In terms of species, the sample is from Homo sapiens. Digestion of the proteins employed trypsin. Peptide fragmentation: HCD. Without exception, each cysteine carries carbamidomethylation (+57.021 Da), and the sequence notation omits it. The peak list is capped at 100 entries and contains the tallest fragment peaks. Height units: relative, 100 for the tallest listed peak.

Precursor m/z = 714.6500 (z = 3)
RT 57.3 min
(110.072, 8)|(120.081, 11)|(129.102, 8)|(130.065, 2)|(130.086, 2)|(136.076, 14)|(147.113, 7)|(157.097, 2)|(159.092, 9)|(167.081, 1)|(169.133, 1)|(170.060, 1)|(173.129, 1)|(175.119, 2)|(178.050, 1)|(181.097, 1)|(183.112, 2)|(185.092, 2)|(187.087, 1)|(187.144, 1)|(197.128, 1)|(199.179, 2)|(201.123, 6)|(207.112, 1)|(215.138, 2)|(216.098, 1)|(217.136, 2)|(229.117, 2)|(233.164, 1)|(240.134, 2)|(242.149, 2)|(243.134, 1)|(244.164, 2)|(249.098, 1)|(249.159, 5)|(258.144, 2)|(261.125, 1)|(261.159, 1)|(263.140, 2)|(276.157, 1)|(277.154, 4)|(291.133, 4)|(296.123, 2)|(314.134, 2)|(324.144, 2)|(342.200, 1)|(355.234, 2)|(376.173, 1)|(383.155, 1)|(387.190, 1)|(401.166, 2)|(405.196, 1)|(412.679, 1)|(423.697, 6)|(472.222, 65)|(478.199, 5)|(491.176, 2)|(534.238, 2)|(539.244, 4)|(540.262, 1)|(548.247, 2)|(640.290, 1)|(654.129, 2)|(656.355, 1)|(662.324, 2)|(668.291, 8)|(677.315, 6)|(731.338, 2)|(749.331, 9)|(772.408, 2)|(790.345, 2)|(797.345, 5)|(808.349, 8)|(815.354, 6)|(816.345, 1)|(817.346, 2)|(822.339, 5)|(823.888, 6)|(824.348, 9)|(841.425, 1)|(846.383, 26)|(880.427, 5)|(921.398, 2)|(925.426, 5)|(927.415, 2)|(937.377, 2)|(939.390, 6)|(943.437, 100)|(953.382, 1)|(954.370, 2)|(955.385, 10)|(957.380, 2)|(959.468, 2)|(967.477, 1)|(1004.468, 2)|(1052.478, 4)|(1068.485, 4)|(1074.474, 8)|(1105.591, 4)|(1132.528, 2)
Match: SPSEYLM(ox)MLMPPSQEEEK
P(correct): 55%
Runners-up: SPSEYLMM(ox)LMPPSQEEEK (prob. 40%)
Positional isomers that this scan does not fully resolve.
Protein match: DNA-directed RNA polymerase III subunit RPC5 (POLR3E, Q9NVU0) | Precursor neutral mass: 2140.928 Da
Assignments for the first candidate: 147.113 (y1), 276.157 (y2), 405.196 (y3), 534.238 (y4), 749.331 (y6), 846.383 (y7), 423.697 (y7²⁺), 943.437 (y8), 472.222 (y8²⁺), 1074.474 (y9), 185.092 (b2), 401.166 (b4), 677.315 (b6), 824.348 (b7), 955.385 (b8), 1068.485 (b9), 129.102 (y1-H2O), 130.086 (y1-NH3), 258.144 (y2-H2O), 387.190 (y3-H2O), 925.426 (y8-H2O), 927.415 (y15-NH3²⁺), 167.081 (b2-H2O), 383.155 (b4-H2O), 937.377 (b8-H2O), 157.097 (a2), 216.098 (int(SQ)), 249.159 (int(YL-CO)), 261.125 (int(LM(ox))), 277.154 (int(YL)), 296.123 (int(PSE-H2O)), 314.134 (int(PSE)), 376.173 (int(MLM)), 539.244 (int(PPSQE)), 668.291 (int(PPSQEE)), 136.076 (immonium Y)